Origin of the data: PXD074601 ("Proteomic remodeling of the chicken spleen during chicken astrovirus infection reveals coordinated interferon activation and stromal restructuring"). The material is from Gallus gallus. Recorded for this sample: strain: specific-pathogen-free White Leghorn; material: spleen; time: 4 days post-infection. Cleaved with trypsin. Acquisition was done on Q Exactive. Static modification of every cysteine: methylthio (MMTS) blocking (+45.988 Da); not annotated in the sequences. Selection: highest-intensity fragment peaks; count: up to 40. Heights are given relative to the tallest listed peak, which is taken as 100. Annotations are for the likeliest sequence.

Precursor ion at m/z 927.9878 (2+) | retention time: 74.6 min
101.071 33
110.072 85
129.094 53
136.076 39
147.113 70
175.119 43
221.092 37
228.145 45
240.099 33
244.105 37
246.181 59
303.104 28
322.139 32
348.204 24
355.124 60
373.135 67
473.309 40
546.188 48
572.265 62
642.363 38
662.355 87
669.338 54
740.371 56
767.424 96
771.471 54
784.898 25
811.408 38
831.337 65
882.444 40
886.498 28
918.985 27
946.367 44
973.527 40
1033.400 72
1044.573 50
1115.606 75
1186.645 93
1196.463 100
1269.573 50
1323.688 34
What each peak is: 147.113 (y(1) +K) | 246.181 (y(2) +V) | 473.309 (y(4) +NI) | 771.471 (y(7) +GQI) | 886.498 (y(8) +N(+0.98)) | 973.527 (y(9) +S) | 1044.573 (y(10) +A) | 1115.606 (y(11) +A) | 1186.645 (y(12) +A) | 1323.688 (y(13) +H) | 662.355 (y(13)++) | 767.424 (y(15)++ +PL) | 221.092 (b(2) +GY) | 322.139 (b(3) +T) | 669.338 (b(6) +PLH) | 740.371 (b(7) +A) | 811.408 (b(8) +A) | 882.444 (b(9) +A) | 1269.573 (b(13)) | 918.985 (p-H2O++) | 348.204 (internal-PLH) | 101.071 (Q immonium) | 110.072 (H immonium) | 136.076 (Y immonium)
Best candidate: GYTPLHAAASN(+0.98)GQINIVK, firm, 99%
Formula: C82H131N23O26
Monoisotopic mass: 1853.9636 Da
Error: -1.4 ppm
Share of listed intensity explained: 60%
Backbone bonds with an ion: 13 of 17
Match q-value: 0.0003
Taxon: Gallus gallus
Observed mass: 1853.961 Da
Stretches of unproven order: G1-Y2, P4-L5, G12-Q13, N15-I16